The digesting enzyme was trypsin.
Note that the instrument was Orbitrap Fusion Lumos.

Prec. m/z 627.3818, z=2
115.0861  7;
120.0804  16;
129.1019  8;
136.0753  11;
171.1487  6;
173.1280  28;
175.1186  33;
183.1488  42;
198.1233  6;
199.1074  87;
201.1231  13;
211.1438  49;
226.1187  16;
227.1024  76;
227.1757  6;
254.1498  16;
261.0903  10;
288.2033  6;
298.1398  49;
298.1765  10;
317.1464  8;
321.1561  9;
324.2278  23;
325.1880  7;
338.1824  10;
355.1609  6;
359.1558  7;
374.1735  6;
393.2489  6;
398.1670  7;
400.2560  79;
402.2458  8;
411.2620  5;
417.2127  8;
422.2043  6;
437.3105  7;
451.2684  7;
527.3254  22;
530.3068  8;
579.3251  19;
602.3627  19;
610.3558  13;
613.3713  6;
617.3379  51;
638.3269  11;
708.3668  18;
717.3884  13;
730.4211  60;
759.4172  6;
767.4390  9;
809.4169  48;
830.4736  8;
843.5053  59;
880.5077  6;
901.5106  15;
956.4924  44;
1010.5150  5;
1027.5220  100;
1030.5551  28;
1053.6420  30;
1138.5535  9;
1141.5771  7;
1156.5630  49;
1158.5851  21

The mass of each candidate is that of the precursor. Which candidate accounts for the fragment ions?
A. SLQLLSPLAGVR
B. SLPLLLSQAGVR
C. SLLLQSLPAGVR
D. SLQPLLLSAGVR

Option: B; peptide: SLPLLLSQAGVR.

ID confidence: almost certain, 99%
Fragment matches: 173.1280 [a2]; 175.1186 [y1]; 201.1231 [b2]; 298.1765 [b3]; 324.2278 [int LPL]; 393.2489 [b4-H2O]; 402.2458 [y4]; 411.2620 [b4]; 437.3105 [int LPLL]; 527.3254 [y10++]; 530.3068 [y5]; 617.3379 [y6]; 730.4211 [y7]; 843.5053 [y8]; 1053.6420 [y10]